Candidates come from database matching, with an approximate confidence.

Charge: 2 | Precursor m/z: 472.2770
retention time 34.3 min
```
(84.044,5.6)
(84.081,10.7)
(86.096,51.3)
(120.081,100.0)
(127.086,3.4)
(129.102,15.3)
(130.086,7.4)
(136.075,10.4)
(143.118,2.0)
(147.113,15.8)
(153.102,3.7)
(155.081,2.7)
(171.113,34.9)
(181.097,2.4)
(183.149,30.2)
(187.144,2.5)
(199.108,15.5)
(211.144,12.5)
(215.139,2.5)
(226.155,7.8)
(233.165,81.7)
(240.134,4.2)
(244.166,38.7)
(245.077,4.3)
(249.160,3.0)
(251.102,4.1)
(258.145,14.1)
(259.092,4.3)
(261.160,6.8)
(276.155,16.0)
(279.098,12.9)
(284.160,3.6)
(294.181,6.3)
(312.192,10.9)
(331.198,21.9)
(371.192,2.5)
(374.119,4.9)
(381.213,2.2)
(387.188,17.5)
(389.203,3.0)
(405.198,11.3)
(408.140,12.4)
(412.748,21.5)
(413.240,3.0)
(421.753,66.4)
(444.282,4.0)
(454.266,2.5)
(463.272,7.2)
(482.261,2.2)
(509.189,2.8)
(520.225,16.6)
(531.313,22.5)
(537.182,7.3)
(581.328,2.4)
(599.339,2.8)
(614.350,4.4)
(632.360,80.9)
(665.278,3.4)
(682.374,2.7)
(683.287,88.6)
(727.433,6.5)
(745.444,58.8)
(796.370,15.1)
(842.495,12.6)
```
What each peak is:
mz,ion
632.36,y6
421.75,y8^2
745.44,y7
86.10,immonium L/I
244.17,y2
171.11,a2
183.15,internal PL-28
531.31,y5
331.20,y3
412.75,y8-18^2
147.11,y1
199.11,b2
129.10,y1-18
842.50,y8
211.14,internal PL
312.19,b3
84.08,immonium K-17
226.16,y2-18
130.09,y1-17
463.27,p-18^2
727.43,y7-18
294.18,b3-18
614.35,y6-18
444.28,y4
389.20,internal TSIS
413.24,b4
599.34,internal PLTSIS
682.37,b7-18
215.14,internal LT
187.14,internal LT-28
181.10,b2-18
482.26,b5-18
Candidates:
- TPLTSISPK (confidence 99%)
Modified residues: none; Error: +0.9 ppm; Bonds covered: 8 of 8; Protein match: phosphatidate cytidylyltransferase (KIW84_054312, A0A9D4WU11); Location: 273-281; Precursor neutral mass: 942.539 Da; Order not fixed by the main ion series: none
Probable co-eluting peptide: FIYDEEK (2+, m/z 472.22): b2 261.16, y2 276.16, y3 405.20, y4 520.23, y5 683.29, y6 796.37

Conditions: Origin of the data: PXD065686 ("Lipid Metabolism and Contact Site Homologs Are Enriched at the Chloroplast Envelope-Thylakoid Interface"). The origin of the sample is Lathyrus oleraceus. Recorded for this sample: material: chloroplast membrane fraction; extract: sucrose gradient membrane fraction, in-gel tryptic digest. Proteolysis was carried out with trypsin. Instrument = Orbitrap Eclipse.